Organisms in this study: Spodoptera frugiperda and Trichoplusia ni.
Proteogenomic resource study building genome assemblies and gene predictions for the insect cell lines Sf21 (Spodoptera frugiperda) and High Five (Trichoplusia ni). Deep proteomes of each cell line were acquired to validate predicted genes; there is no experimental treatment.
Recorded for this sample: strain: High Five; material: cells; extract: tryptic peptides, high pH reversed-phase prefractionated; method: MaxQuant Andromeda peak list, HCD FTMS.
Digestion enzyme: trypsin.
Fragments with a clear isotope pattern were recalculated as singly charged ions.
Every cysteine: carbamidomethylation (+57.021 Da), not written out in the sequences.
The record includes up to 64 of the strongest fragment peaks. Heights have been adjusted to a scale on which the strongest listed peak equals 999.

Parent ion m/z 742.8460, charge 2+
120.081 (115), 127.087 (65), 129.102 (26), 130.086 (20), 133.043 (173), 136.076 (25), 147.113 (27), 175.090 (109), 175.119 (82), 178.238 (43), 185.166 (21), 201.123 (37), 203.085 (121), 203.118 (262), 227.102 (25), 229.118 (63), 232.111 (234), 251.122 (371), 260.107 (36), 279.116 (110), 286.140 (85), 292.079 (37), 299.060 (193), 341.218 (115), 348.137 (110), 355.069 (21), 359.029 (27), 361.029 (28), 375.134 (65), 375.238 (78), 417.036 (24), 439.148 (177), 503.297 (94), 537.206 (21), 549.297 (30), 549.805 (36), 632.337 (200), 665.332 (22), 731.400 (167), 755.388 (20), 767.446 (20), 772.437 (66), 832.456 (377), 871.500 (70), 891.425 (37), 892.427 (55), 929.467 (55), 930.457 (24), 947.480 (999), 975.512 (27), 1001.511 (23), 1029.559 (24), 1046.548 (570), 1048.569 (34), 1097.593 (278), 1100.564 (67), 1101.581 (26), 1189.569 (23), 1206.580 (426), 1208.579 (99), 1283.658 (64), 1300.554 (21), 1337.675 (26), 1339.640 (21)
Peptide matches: {"FMCVDTVEQSIR": "high"}
Calculated mass: 1483.6799 Da
Precursor error: -1.7 ppm
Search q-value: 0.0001
Measured neutral mass: 1483.677 Da
Order not shown by the fragments: F1-M2, S10-I11
Peaks accounted for:
120.081 (115) <F immonium>, 127.087 (65) <n/a>, 129.102 (26) <n/a>, 130.086 (20) <n/a>, 133.043 (173) <C(cam) immonium>, 136.076 (25) <n/a>, 147.113 (27) <n/a>, 175.090 (109) <n/a>, 175.119 (82) <y1>, 178.238 (43) <n/a>, 185.166 (21) <n/a>, 201.123 (37) <int TV>, 203.085 (121) <n/a>, 203.118 (262) <n/a>, 227.102 (25) <n/a>, 229.118 (63) <int VE>, 232.111 (234) <int CV-CO>, 251.122 (371) <a2>, 260.107 (36) <int CV>, 279.116 (110) <b2>, 286.140 (85) <n/a>, 292.079 (37) <int MC>, 299.060 (193) <n/a>, 341.218 (115) <n/a>, 348.137 (110) <n/a>, 355.069 (21) <n/a>, 359.029 (27) <n/a>, 361.029 (28) <n/a>, 375.134 (65) <int CVD>, 375.238 (78) <y3>, 417.036 (24) <n/a>, 439.148 (177) <b3>, 503.297 (94) <y4>, 537.206 (21) <n/a>, 549.297 (30) <n/a>, 549.805 (36) <n/a>, 632.337 (200) <y5>, 665.332 (22) <n/a>, 731.400 (167) <y6>, 755.388 (20) <n/a>, 767.446 (20) <n/a>, 772.437 (66) <n/a>, 832.456 (377) <y7>, 871.500 (70) <n/a>, 891.425 (37) <n/a>, 892.427 (55) <n/a>, 929.467 (55) <y8-H2O>, 930.457 (24) <y8-NH3>, 947.480 (999) <y8>, 975.512 (27) <n/a>, 1001.511 (23) <n/a>, 1029.559 (24) <n/a>, 1046.548 (570) <y9>, 1048.569 (34) <n/a>, 1097.593 (278) <n/a>, 1100.564 (67) <n/a>, 1101.581 (26) <n/a>, 1189.569 (23) <n/a>, 1206.580 (426) <y10>, 1208.579 (99) <n/a>, 1283.658 (64) <n/a>, 1300.554 (21) <n/a>, 1337.675 (26) <n/a>, 1339.640 (21) <n/a>